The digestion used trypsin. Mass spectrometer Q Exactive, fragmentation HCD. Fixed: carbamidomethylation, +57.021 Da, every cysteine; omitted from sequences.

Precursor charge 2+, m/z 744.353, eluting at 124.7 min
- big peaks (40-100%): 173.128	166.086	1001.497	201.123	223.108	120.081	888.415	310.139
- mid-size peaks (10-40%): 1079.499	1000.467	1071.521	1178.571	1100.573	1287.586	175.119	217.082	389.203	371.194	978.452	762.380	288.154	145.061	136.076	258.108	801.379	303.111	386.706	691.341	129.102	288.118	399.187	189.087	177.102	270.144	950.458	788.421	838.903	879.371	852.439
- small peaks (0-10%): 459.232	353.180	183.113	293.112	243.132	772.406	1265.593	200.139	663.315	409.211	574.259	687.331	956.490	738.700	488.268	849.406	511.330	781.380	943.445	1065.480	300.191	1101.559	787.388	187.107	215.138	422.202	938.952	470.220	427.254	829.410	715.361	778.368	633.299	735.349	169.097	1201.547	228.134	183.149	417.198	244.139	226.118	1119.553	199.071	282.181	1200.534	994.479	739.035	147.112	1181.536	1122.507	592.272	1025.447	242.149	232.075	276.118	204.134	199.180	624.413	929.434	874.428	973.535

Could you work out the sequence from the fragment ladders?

The precursor appears at m/z 744.353 with charge 2+; its neutral mass is 1486.691 Da.

Reading from the C-terminal end, the y series starts at water plus a proton (19.018):
y1 166.086: +147.068 = F
y2 223.108: +57.022 = G
y3 310.139: +87.031 = S
y4 409.211: +99.072 = V
y? 829.410: +420.199 = residues not identified by this step
y? 943.445: +114.035 = N
y? 1000.467: +57.022 = G
y? 1071.521: +71.054 = A
y? 1287.586: +216.065 = a gap that could be D + T, or E + S
Gap between the last y ion and the whole peptide (MH+): 200.11 = a gap that could be L/I + S, or T + V

b ions read from the N-terminal end; the starting point is a proton (1.007):
b2 201.123: +200.116 = a gap that could be L/I + S, or T + V
b3 288.154: +87.031 = S
b4 417.198: +129.044 = E
b? 787.388: +370.190 = residues not identified by this step
b? 950.458: +163.070 = Y
b? 1079.499: +129.041 = E
b? 1178.571: +99.072 = V
b? 1265.593: +87.022 = S
Difference between MH+ less water and the last b ion: 204.10 = a gap that could be F + G

From b 787.388, y 829.410 and the neutral mass: 128.09 = K

From these steps alone: [200.116 Da]SEAGNKYEVSGF.

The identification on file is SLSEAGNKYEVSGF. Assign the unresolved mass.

Gap 200.116 -> SL (200.116)
Whole peptide: calculated 1486.694 Da, measured 1486.691.

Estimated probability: 0.99
What each peak is:
immonium F	120.08
immonium Y	136.08
internal-SG	145.06
y1	166.09
internal-VS-H2O	169.10
a2	173.13
b2-H2O	183.11
internal-VS	187.11
internal-SE-CO	189.09
internal-SE-H2O	199.07
b2	201.12
internal-SE	217.08
y2	223.11
internal-EAG	258.11
b3-H2O	270.14
internal-SEA	288.12
b3	288.15
internal-YE	293.11
y3	310.14
a4	389.20
b4-H2O	399.19
y4	409.21
b4	417.20
b5-H2O	470.22
y11-NH3++	592.27
b12++	633.30
precursor-H2O++	735.35
b8	787.39
y7	829.41
y8	943.45
b9	950.46
y9	1000.47
y10	1071.52
b10	1079.50
b11	1178.57
y11	1200.53
y11 iso1	1201.55
b12	1265.59
y12	1287.59